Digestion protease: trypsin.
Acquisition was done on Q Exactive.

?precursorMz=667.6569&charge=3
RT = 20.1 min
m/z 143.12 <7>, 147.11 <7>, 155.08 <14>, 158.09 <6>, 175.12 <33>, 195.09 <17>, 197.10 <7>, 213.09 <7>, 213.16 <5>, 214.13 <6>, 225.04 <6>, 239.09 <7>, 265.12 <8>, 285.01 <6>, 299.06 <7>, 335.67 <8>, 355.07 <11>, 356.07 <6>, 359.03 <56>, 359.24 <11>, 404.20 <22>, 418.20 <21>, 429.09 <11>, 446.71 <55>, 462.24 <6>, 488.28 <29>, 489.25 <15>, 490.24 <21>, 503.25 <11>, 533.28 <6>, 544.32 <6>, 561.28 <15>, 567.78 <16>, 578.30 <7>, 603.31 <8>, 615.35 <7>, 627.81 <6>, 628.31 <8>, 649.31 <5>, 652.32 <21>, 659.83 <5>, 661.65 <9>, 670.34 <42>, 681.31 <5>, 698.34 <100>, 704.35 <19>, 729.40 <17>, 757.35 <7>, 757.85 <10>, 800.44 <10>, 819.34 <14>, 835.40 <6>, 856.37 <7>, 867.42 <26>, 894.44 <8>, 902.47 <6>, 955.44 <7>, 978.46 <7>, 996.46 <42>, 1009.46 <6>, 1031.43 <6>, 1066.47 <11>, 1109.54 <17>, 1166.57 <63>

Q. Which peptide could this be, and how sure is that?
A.
1) GRFEAHHGIEYTDEALR, 99%

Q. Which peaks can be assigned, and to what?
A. b6 = 698.34, y10 = 1166.57, b8(2+) = 446.71, y8 = 996.46, a6 = 670.34, y1 = 175.12, y4 = 488.28, y7 = 867.42, b4 = 490.24, y11(2+) = 652.32, b7(2+) = 418.20, y6 = 704.35, internal HG = 195.09, y9 = 1109.54, b10(2+) = 567.78, b5 = 561.28, b9(2+) = 503.25, y3 = 359.24, b13(2+) isotope = 757.85, p-18(3+) = 661.65, y5 = 603.31, internal YT = 265.12, b2-17 = 197.10, y8-18 = 978.46, b13(2+) = 757.35, b7 = 835.40, y1-17 = 158.09, a4 = 462.24, b2 = 214.13, a5 = 533.28, b11(2+) = 649.31, b6-17 = 681.31

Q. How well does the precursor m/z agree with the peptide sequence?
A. m/z calculated: 667.6573. Resulting error: -0.6 ppm.